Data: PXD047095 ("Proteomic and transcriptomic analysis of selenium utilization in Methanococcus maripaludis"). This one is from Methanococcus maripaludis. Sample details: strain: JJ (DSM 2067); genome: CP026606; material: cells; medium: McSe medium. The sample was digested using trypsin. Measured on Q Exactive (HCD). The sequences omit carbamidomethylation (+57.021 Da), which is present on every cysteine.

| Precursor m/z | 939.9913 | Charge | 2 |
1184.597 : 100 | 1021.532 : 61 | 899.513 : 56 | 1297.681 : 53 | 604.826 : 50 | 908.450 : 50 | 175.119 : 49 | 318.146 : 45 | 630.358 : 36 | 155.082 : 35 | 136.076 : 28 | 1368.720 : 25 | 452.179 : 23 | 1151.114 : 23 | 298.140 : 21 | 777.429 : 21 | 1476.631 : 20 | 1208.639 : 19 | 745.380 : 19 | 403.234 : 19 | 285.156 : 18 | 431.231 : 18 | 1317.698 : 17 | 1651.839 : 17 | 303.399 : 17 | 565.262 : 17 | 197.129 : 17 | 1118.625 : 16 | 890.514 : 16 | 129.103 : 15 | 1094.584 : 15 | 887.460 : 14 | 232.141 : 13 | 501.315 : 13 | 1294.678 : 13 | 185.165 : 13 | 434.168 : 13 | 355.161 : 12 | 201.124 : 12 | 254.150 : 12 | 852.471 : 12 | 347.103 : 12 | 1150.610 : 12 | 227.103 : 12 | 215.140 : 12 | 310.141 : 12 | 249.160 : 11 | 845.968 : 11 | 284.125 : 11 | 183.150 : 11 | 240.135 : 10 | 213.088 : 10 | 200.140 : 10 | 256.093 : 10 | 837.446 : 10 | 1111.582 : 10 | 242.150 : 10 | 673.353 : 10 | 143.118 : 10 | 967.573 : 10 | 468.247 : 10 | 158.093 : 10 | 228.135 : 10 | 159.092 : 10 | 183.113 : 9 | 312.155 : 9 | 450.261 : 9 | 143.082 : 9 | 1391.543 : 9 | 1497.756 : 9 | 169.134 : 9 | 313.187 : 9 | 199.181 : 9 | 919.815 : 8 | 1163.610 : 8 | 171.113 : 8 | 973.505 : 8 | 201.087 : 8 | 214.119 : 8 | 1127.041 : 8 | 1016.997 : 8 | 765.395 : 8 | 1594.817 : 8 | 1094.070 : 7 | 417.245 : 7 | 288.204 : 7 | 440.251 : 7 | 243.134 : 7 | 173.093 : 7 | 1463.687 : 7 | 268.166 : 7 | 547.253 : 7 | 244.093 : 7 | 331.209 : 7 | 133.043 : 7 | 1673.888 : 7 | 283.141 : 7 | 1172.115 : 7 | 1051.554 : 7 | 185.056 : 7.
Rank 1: INGPEALYLYDEGIVGR
Conf.: 90%
Mods: none
Molecular formula: C85H131N21O27
Calculated mass: 1877.9523 Da
Matched intensity: 38%
Organism: Methanococcus maripaludis
Observed mass: 1877.968 Da
Peak assignments:
- 1184.597: y10
- 1021.532: y9
- 1297.681: y11
- 908.450: y8
- 175.119: y1
- 630.358: y6
- 136.076: Imm-Y
- 1368.720: y12
- 298.140: internal PEA
- 745.380: y7
- 285.156: b3
- 1651.839: y15
- 565.262: b6-17
- 232.141: y2
- 501.315: y5
- 355.161: internal GPEA
- 284.125: internal GPE
- 200.140: a2
- 158.093: y1-17
- 228.135: b2
- 1497.756: y13
- 1594.817: y14
- 331.209: y3